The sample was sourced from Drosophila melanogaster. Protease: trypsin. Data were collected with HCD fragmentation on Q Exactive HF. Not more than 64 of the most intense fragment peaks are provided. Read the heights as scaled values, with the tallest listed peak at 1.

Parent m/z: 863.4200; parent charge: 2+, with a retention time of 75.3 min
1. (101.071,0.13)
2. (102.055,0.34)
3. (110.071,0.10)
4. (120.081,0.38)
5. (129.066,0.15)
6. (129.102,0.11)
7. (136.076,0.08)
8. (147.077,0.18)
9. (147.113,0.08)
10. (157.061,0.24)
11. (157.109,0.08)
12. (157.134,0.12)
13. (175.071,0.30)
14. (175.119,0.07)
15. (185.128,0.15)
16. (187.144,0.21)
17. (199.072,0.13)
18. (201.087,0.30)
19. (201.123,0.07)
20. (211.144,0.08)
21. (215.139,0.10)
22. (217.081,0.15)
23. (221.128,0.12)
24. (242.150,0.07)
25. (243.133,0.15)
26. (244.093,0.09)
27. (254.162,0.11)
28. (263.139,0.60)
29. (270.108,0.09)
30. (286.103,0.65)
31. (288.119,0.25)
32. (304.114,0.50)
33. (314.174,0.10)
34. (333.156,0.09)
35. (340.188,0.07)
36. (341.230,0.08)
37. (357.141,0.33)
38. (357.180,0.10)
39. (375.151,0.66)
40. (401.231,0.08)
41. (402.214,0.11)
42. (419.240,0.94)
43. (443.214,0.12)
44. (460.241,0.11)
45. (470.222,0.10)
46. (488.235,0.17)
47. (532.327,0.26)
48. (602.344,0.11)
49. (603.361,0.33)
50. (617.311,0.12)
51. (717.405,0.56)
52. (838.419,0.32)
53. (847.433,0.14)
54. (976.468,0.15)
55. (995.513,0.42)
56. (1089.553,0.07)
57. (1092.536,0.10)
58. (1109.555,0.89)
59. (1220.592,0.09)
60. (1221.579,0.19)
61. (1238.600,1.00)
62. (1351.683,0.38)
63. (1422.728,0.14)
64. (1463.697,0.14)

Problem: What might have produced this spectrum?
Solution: SSEALENMFNAIRPF
Assignment confidence: 99%

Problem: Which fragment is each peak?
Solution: [(102.06, "E immonium"), (120.08, "F immonium"), (147.08, "a2"), (157.06, "b2-H2O"), (157.13, "internal AL-CO"), (175.07, "b2"), (185.13, "internal AL"), (199.07, "internal SE-H2O"), (201.09, "internal EA"), (215.14, "internal LE-CO"), (217.08, "internal SE"), (243.13, "internal LE"), (244.09, "internal EN"), (254.16, "internal RP"), (263.14, "y2"), (270.11, "internal SEA-H2O"), (286.10, "b3-H2O"), (288.12, "internal SEA"), (304.11, "b3"), (314.17, "internal EAL"), (333.16, "internal FNA"), (341.23, "internal AIR"), (357.14, "b4-H2O"), (357.18, "internal LEN"), (375.15, "b4"), (401.23, "y3-H2O"), (402.21, "y3-NH3"), (419.24, "y3"), (443.21, "internal EALE"), (460.24, "a5"), (470.22, "b5-H2O"), (488.24, "b5"), (532.33, "y4"), (603.36, "y5"), (717.41, "y6"), (995.51, "y8"), (1092.54, "y9-NH3"), (1109.56, "y9"), (1220.59, "y10-H2O"), (1221.58, "y10-NH3"), (1238.60, "y10"), (1351.68, "y11"), (1422.73, "y12"), (1463.70, "b13")]

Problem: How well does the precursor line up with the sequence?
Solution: A theoretical m/z of 863.4169 puts the error at +3.6 ppm.